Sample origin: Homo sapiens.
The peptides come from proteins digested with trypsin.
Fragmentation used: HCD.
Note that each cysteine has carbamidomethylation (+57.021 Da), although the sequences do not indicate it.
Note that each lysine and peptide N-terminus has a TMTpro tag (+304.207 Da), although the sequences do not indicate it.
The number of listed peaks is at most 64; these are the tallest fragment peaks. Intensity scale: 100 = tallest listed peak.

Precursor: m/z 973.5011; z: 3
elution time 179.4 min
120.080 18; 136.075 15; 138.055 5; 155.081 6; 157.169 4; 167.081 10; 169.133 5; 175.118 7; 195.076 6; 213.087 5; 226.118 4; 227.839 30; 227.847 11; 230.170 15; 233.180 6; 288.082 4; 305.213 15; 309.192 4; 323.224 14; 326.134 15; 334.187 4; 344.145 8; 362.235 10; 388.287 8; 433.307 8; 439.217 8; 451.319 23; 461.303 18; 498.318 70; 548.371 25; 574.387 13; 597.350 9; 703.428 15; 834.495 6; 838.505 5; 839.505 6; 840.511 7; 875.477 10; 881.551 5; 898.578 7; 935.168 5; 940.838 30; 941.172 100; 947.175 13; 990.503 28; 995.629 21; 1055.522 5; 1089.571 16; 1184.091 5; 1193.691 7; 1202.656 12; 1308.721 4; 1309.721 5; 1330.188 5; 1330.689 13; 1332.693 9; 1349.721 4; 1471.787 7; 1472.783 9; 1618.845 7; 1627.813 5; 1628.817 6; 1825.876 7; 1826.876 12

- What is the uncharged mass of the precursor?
  Result 2917.481 Da; calc: (m/z − 1.00728) × 3.

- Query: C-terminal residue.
  Lysine, symbol K.

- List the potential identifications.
    GVLEGDDVLFYDES(ph)PPPRPK - 99%

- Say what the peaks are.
  imm(F) (120.080) | imm(Y) (136.075) | internal-GDD (288.082) | intact tag (305.213) | b1+ (362.235) | a2+ (433.307) | y1+ (451.319) | b2+ (461.303) | y6++ (498.318) | y2+ (548.371) | b3+ (574.387) | y8-H3PO4++ (597.350) | b4+ (703.428) | b6+ (875.477) | y5-NH3+ (881.551) | y5+ (898.578) | precursor-H3PO4+++ (940.838) | precursor-H3PO4+++ iso1 (941.172) | b7+ (990.503) | y6+ (995.629) | b8+ (1089.571) | y8-H3PO4+ (1193.691) | b9+ (1202.656) | y9-H3PO4+ (1308.721) | y9-H3PO4+ iso1 (1309.721) | b10+ (1349.721) | y10-H3PO4+ (1471.787) | y10-H3PO4+ iso1 (1472.783) | y11-H3PO4+ (1618.845) | b12+ (1627.813) | b12+ iso1 (1628.817) | b14-H3PO4+ (1825.876) | b14-H3PO4+ iso1 (1826.876)

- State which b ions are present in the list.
  b1, b2, b3, b4, b6, b7, b8, b9, b10 and b12.

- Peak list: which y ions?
  y1, y2, y5 and y6.

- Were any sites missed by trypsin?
  None present.

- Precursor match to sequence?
  Against the calculated m/z of 973.4993, the error is +1.9 ppm.